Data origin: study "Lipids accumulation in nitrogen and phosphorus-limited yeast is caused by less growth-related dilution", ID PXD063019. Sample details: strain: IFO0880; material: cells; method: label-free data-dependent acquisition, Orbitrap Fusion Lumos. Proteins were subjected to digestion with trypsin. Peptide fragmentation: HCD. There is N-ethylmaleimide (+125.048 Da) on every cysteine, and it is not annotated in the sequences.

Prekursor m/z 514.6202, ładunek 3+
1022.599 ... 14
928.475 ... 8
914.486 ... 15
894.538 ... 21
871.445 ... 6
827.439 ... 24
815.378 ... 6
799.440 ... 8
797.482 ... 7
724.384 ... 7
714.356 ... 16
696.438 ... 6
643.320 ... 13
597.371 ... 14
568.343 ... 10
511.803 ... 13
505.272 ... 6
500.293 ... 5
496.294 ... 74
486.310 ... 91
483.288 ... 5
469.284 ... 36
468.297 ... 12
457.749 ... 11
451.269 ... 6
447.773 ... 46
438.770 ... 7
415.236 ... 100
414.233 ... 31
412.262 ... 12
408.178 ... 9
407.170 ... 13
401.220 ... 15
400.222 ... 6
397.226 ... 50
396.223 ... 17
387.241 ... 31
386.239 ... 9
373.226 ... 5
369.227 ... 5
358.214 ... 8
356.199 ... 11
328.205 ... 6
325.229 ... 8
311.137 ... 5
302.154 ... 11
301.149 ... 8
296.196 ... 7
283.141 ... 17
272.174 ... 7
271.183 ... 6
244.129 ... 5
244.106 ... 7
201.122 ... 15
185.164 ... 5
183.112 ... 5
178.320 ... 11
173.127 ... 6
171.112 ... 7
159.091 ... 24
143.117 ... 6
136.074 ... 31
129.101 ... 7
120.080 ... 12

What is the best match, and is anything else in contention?
YGWIGAPTVTIVHK (confidence 0.99)

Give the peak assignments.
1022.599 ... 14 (y10)
928.475 ... 8 (?)
914.486 ... 15 (?)
894.538 ... 21 (y8)
871.445 ... 6 (?)
827.439 ... 24 (?)
815.378 ... 6 (?)
799.440 ... 8 (?)
797.482 ... 7 (y7)
724.384 ... 7 (?)
714.356 ... 16 (?)
696.438 ... 6 (y6)
643.320 ... 13 (?)
597.371 ... 14 (y5)
568.343 ... 10 (y11^2+)
511.803 ... 13 (y10^2+)
505.272 ... 6 (?)
500.293 ... 5 (?)
496.294 ... 74 (?)
486.310 ... 91 (?)
483.288 ... 5 (y9^2+)
469.284 ... 36 (?)
468.297 ... 12 (?)
457.749 ... 11 (?)
451.269 ... 6 (?)
447.773 ... 46 (y8^2+)
438.770 ... 7 (y8-H2O^2+)
415.236 ... 100 (?)
414.233 ... 31 (?)
412.262 ... 12 (?)
408.178 ... 9 (?)
407.170 ... 13 (b3)
401.220 ... 15 (?)
400.222 ... 6 (?)
397.226 ... 50 (?)
396.223 ... 17 (?)
387.241 ... 31 (?)
386.239 ... 9 (?)
373.226 ... 5 (?)
369.227 ... 5 (?)
358.214 ... 8 (?)
356.199 ... 11 (?)
328.205 ... 6 (?)
325.229 ... 8 (?)
311.137 ... 5 (?)
302.154 ... 11 (?)
301.149 ... 8 (?)
296.196 ... 7 (?)
283.141 ... 17 (?)
272.174 ... 7 (?)
271.183 ... 6 (?)
244.129 ... 5 (?)
244.106 ... 7 (?)
201.122 ... 15 (?)
185.164 ... 5 (?)
183.112 ... 5 (?)
178.320 ... 11 (?)
173.127 ... 6 (?)
171.112 ... 7 (?)
159.091 ... 24 (immonium W)
143.117 ... 6 (?)
136.074 ... 31 (immonium Y)
129.101 ... 7 (y1-H2O)
120.080 ... 12 (?)

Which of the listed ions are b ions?
b3.

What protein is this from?
BY PROTMAP: gi|472586130|gb|EMS23658.1| homoisocitrate dehydrogenase [Rhodosporidium toruloides NP11] gi|647397786|emb|CDR41047.1| RHTO0S05e11166g1_1 [Rhodosporidium toruloides] (FGENESH: predicted gene_12.323, A0A0K3CNQ1, Rhodotorula toruloides), residues 188 to 201.

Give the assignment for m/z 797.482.
What appears at m/z 797.482 is y7, namely the last 7 residues (TVTIVHK), charge 1+.